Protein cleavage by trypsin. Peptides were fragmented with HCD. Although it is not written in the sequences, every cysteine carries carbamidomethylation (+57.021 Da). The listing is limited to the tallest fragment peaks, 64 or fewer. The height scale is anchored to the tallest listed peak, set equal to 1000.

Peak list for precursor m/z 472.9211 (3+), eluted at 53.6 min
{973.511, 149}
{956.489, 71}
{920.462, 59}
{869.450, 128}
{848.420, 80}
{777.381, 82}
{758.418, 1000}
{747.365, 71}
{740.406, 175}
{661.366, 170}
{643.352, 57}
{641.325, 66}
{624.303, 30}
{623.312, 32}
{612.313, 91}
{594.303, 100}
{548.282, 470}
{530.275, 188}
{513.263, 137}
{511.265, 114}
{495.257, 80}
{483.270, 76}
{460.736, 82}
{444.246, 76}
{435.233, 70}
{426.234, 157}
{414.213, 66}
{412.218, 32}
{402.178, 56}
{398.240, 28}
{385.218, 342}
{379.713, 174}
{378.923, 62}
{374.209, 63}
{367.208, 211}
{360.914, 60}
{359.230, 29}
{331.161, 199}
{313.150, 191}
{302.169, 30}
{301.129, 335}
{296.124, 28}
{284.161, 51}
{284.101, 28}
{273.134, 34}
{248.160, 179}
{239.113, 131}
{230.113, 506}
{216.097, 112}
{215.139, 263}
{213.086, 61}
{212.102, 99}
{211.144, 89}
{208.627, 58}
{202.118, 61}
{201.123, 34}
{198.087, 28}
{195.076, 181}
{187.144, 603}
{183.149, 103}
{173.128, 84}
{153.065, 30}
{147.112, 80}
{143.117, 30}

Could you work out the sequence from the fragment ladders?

For the precursor at m/z 472.9211 in charge state 3+, the neutral mass is 1415.741 Da.

y ions read from the C-terminal end; the starting point is water plus a proton (19.018):
y1 147.112: +128.094 = K
y2 248.160: +101.048 = T
y3 385.218: +137.058 = H
y4 548.282: +163.064 = Y
y5 661.366: +113.084 = L/I
y6 758.418: +97.052 = P
y8 973.511: +215.093 = possibly N + T, or Q + S
Mass difference, last y ion to MH+: 443.24 = an unassigned stretch

The b ions, taken from the N-terminus, build up from a proton (1.007):
b2 230.113: +229.106 = possibly Q + T
b3 331.161: +101.048 = T
b4 444.246: +113.085 = L/I

That gives [229.106]TL[215.093]PLYHTK; these steps do not settle the rest. L stands for leucine or isoleucine, which have the same mass.

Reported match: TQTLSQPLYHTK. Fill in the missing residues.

229.106 = TQ (calculated 229.106)
215.093 = SQ (calculated 215.091)
Peptide mass: 1415.741 Da (calculated).

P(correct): 99%
Assigned peaks: 147.112 -> y1 | 173.128 -> internal-LS-CO | 183.149 -> internal-PL-CO | 187.144 -> internal-TL-CO | 198.087 -> internal-SQ-H2O | 201.123 -> internal-LS | 202.118 -> a2 | 211.144 -> internal-PL | 212.102 -> b2-H2O | 213.086 -> b2-NH3 | 215.139 -> internal-TL | 216.097 -> internal-SQ | 230.113 -> b2 | 239.113 -> internal-HT | 248.160 -> y2 | 273.134 -> internal-YH-CO | 284.161 -> internal-TLS-H2O | 301.129 -> internal-YH | 302.169 -> internal-TLS | 313.150 -> b3-H2O | 331.161 -> b3 | 367.208 -> y3-H2O | 374.209 -> internal-PLY | 379.713 -> y6^2 | 385.218 -> y3 | 402.178 -> internal-YHT | 414.213 -> internal-LYH | 426.234 -> b4-H2O | 435.233 -> y7-NH3^2 | 444.246 -> b4 | 511.265 -> internal-PLYH | 513.263 -> b5-H2O | 530.275 -> y4-H2O | 548.282 -> y4 | 612.313 -> internal-PLYHT | 641.325 -> b6-H2O | 643.352 -> y5-H2O | 661.366 -> y5 | 740.406 -> y6-H2O | 758.418 -> y6 | 869.450 -> y7-NH3 | 956.489 -> y8-NH3 | 973.511 -> y8